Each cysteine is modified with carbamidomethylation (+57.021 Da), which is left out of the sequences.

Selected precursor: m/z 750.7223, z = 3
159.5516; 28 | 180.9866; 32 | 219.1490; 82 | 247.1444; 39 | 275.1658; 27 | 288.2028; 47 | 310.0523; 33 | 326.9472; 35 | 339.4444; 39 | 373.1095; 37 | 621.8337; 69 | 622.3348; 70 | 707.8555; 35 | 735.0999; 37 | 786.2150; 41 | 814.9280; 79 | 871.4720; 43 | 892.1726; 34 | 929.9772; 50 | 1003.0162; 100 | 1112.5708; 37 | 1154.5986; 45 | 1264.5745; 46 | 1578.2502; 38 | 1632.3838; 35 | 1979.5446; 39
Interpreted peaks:
288.2028: y2
621.8337: y11(2+)
707.8555: y13(2+)
814.9280: y15(2+)
871.4720: y16(2+)
247.1444: b2
622.3348: b5
1154.5986: y10-NH3
219.1490: a2
Leading candidate: VFFDITIGDAPAGRIEMELR (confidence 90%)
Elemental formula: C101H160N26O30S; Mass error: -2.8 ppm; Share of listed intensity explained: 42%; Backbone bonds with an ion: 6 of 19; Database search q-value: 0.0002; Protein match: Peptidyl-prolyl cis-trans isomerase (LOC115592636, A0A671YKH6)

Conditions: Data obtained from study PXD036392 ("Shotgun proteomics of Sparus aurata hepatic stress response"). Derived from Sparus aurata. Sample details: material: liver; trial: overcrowding; time: 54 days. Digest: trypsin. Instrument used: Q Exactive.